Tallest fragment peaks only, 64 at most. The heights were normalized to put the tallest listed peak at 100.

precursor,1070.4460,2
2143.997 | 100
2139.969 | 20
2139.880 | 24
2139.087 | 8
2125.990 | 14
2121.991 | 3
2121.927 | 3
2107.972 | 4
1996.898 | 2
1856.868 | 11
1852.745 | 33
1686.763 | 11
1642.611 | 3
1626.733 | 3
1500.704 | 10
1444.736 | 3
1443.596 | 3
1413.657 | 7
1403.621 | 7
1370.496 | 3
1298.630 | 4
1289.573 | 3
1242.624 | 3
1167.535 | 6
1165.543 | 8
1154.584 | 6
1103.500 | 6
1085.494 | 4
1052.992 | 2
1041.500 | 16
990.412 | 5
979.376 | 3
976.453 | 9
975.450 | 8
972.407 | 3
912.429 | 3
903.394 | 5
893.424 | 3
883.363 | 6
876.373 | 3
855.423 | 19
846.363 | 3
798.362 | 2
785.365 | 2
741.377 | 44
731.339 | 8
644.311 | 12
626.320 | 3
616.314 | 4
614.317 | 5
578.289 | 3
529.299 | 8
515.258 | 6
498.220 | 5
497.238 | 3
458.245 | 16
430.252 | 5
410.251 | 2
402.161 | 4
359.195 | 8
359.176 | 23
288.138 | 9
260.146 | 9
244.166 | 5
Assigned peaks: 979.376 y8+, 1642.611 y13+, 1852.745 y15+ +PI, 288.138 b2+ +C[Propionamide]I, 260.146 a2+, 2139.880 prec+
Match: C[Propionamide]IPISWTC[Propionamide]DLDDDC[Propionamide]GDR
Estimated probability: 0.60
Observed mass: 2138.877 Da

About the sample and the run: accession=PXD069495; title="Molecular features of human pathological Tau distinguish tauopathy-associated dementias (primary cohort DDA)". Sample from Homo sapiens. The sample: material: cerebral cortex; clinical group: Alzheimer disease; extract: sarkosyl-insoluble fraction. The protease here was trypsin. Spectra were acquired on timsTOF Pro.